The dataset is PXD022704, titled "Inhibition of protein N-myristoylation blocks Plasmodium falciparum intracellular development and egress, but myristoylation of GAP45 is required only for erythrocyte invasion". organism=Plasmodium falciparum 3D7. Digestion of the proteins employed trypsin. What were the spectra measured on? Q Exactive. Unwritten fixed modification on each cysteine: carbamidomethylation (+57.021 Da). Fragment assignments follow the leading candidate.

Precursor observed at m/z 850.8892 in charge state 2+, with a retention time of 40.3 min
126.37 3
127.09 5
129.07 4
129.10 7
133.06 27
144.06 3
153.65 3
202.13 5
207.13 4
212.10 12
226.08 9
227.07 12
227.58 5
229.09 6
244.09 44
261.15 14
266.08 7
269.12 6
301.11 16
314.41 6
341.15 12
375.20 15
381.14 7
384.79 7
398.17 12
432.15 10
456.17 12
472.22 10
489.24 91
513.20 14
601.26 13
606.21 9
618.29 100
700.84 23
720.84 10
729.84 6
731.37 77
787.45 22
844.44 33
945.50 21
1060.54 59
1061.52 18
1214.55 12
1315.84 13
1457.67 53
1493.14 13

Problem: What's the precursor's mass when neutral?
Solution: The m/z less the proton mass (1.00728), all multiplied by 2, is 1699.764 Da.

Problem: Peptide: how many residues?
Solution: 15 residues.

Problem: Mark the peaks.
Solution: {"129.10": "y1-H2O", "212.10": "internal PN", "226.08": "b2-H2O", "227.07": "b2-NH3", "229.09": "internal NN", "244.09": "b2", "261.15": "y2", "269.12": "internal GPN", "301.11": "b3", "341.15": "internal PNE", "375.20": "y3", "381.14": "b4-NH3", "398.17": "b4", "456.17": "internal PNED", "472.22": "y4-NH3", "489.24": "y4", "601.26": "y5-NH3", "618.29": "y5", "700.84": "y12++", "720.84": "y13-NH3++", "731.37": "y6", "844.44": "y7", "945.50": "y8", "1060.54": "y9", "1457.67": "y13"}

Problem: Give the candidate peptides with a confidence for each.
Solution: DQGPNEDTLLENNNK
Confidence: 99%